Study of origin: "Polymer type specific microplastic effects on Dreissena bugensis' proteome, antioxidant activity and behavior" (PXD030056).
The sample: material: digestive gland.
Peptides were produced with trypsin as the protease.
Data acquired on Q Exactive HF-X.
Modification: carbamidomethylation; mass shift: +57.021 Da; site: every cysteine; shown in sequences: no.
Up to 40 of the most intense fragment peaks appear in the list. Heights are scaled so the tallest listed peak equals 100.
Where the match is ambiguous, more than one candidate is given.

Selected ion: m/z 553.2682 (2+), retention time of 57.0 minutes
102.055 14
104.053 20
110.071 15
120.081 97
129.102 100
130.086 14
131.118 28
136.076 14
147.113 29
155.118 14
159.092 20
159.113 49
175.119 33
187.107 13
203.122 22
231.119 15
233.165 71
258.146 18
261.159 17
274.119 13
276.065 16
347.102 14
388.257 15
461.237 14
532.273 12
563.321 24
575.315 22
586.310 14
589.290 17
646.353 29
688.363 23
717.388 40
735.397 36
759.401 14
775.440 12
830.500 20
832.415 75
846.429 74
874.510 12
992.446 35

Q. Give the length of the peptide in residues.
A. 10 amino acid residues.

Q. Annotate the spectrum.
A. 175.119 y1 +R; 575.315 y5; 646.353 y6 +A; 717.388 y7 +A; 832.415 y8 +D; 992.446 y9 +C; 274.119 b2 +IC; 347.102 int CDA; 102.055 E immonium

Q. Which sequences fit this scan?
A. ICDAAAELSR
Confidence: 99%

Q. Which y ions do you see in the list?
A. y1, y5, y6, y7, y8 and y9.

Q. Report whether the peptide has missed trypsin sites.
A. Missed cleavages: none.

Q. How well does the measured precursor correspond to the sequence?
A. The expected m/z is 553.2690, making the error -1.4 ppm.

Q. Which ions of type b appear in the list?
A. b2.